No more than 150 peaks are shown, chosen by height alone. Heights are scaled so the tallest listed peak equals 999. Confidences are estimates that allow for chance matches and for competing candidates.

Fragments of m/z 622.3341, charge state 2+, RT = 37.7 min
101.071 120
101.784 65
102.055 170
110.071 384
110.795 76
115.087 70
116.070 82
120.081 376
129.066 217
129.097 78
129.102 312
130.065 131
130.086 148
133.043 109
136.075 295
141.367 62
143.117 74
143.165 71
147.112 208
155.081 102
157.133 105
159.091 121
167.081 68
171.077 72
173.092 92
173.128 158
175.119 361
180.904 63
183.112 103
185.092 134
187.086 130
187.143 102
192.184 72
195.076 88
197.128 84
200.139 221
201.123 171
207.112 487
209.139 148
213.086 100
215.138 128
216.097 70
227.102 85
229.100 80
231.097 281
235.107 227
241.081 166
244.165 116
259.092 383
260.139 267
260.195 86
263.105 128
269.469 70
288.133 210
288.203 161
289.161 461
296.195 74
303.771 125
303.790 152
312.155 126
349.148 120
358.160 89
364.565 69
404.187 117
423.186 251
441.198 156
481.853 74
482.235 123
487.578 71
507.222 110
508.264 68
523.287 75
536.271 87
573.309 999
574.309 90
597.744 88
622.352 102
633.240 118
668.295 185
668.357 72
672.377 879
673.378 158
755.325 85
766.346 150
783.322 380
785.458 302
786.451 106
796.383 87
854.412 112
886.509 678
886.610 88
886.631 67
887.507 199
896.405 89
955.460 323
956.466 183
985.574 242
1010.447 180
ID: EEVTLVGNNLR 99%
Formula: C52H90N16O19; Theoretical neutral mass: 1242.6568 Da; Mass error: -2.5 ppm; Matched intensity: 32%; Bonds covered: 7 of 10; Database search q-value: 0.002; Neutral mass: 1242.654 Da; Order not fixed by the main ion series: G7-N9
Fragment assignments: y1+ +R at 175.12 | y2+ +L at 288.20 | y5+ +GNN at 573.31 | y6+ +V at 672.38 | y7+ +L at 785.46 | y8+ +T at 886.51 | y9+ +V at 985.57 | b2+ +EE at 259.09 | b3+ +V at 358.16 | b2-H2O+ at 241.08 | b4-H2O+ at 441.20 | a1+ at 102.06 | a2+ at 231.10 | y5+ isotope at 574.31 | y6+ isotope at 673.38 | y8+ isotope at 887.51

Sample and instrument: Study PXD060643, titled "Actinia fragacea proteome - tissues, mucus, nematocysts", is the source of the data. Derived from Actinia fragacea. Sample conditions: extract: SDT buffer protein extract, trypsin digest. The proteins were cleaved with trypsin. The fragmentation method was HCD, and the measurements were made on Q Exactive HF.